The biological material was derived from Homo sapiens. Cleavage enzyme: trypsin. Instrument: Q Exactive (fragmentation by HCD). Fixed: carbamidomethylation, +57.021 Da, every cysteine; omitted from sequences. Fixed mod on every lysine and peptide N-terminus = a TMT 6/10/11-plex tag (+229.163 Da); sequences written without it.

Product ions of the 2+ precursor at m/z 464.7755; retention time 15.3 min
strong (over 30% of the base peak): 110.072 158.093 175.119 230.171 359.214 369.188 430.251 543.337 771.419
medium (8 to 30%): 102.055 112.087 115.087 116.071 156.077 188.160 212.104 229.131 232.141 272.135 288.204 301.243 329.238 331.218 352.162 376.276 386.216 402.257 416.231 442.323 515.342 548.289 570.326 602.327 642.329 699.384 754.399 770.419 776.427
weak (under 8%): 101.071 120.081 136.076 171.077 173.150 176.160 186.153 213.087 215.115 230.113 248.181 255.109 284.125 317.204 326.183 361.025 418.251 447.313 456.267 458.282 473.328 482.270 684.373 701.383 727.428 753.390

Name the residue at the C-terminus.
That is arginine (R).

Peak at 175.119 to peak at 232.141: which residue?
Gap: 57.022 | Match: glycine (G) | Residue mass: 57.021

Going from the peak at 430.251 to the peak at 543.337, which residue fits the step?
The residue mass of leucine or isoleucine (L/I) is 113.084, which matches the gap of 113.086.

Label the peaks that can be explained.
y1 (175.119), y2 (232.141), y4 (386.216), b1 (359.214), b2 (430.251), b3 (543.337), y1-NH3 (158.093), y2-NH3 (215.115), y3-NH3 (272.135), y4-NH3 (369.188), y5-NH3 (482.270), a1 (331.218), a2 (402.257), a3 (515.342), parent-NH3++ (456.267), int PGG (212.104), E immonium (102.055), R-NH3 immonium (112.087), cleaved tag (230.171)

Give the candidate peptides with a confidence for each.
EALPGGR
Estimated confidence: 0.90

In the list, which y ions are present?
y1, y2 and y4.

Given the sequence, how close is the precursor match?
Compared with the calculated m/z (464.7743), the error amounts to +2.6 ppm.

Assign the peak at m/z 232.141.
That peak, m/z 232.141, is y2: the last 2 residues (GR), charge 1+.

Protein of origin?
Nuclear receptor subfamily 0 group B member 1 (NR0B1, P51843), residues 185 to 191.